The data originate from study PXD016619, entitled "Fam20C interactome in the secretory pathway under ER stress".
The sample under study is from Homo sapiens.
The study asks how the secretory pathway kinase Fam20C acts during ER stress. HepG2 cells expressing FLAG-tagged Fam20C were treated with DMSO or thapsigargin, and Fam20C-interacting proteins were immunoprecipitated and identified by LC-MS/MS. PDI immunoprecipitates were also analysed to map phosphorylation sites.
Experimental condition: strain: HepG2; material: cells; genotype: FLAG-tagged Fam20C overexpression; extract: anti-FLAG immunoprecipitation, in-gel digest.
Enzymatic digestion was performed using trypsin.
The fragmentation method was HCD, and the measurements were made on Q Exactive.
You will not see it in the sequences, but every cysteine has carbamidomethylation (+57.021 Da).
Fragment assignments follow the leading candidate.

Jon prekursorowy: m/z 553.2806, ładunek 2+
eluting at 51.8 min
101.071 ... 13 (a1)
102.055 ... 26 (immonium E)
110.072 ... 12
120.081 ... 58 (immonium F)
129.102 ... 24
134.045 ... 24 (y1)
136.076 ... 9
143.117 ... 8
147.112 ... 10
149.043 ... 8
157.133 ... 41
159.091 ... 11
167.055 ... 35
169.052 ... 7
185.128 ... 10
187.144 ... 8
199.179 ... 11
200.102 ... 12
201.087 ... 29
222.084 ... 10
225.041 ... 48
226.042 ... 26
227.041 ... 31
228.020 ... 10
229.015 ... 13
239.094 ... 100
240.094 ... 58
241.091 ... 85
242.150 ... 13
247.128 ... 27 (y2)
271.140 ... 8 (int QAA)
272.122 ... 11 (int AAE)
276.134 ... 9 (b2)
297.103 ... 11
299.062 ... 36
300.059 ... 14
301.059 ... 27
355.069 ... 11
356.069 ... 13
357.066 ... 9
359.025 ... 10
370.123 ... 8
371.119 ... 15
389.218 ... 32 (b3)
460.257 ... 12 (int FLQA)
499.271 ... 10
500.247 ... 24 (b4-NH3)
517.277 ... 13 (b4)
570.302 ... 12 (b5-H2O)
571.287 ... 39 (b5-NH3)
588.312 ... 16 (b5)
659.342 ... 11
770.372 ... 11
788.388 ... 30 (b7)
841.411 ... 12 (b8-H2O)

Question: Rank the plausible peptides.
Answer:
1. QFLQAAEAID (confidence 0.99)

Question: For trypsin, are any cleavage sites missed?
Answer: None were missed.

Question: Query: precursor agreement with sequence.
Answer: +1.4 ppm, based on a calculated m/z of 553.2798.

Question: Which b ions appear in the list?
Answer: b2, b3, b4, b5 and b7.

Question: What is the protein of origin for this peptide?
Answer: Protein disulfide-isomerase (P4HB, P07237), residues 171 to 180.